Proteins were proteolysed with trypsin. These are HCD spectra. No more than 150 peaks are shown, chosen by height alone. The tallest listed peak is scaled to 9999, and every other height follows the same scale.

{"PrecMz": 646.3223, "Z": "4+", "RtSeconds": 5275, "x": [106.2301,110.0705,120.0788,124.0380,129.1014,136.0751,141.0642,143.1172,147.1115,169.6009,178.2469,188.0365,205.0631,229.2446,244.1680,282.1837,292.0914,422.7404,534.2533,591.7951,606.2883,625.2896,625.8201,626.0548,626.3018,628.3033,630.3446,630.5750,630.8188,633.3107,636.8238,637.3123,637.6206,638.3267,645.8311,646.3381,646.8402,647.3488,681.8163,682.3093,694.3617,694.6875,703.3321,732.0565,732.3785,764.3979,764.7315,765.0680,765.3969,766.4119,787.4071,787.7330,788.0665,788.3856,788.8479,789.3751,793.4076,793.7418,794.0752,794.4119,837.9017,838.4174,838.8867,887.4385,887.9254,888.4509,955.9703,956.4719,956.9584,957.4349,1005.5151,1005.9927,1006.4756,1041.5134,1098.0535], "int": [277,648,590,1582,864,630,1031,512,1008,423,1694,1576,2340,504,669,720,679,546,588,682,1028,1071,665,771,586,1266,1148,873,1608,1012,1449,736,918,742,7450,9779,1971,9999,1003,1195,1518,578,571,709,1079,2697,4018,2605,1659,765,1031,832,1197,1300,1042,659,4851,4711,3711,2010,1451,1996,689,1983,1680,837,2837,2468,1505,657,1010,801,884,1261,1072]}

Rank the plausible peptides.
1. GM(+15.99)SPLAVHVVNVLGGREEDGWSEK (confident, 99%)

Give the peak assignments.
ion	m/z
y22+++	793.4076
y22+++ M+1	793.7418
y21+++ M+1	764.7315
y22+++ M+2	794.0752
y17++	955.9703
y21+++	764.3979
y21+++ M+2	765.0680
y17++ M+1	956.4719
b2+	205.0631
y22+++ M+3	794.4119
y16++	887.4385
y21+++ M+3	765.3969
y19+++	694.3617
y15++	837.9017
y14++	788.3856
b2-CH4SO+	141.0642
y5+	606.2883
y18++	1005.5151
y1+	147.1115
y12++	681.8163
y1-H2O+	129.1014
int(PLA)	282.1837
y20+++	732.0565
b3+	292.0914
immonium H	110.0705

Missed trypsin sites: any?
The peptide has 1, after R16.

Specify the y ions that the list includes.
y1, y5, y12, y14, y15, y16, y17, y18, y19, y20, y21 and y22.

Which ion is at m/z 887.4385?
The signal at m/z 887.4385 is annotated y16++: the last 16 residues (VVNVLGGREEDGWSEK), charge 2+.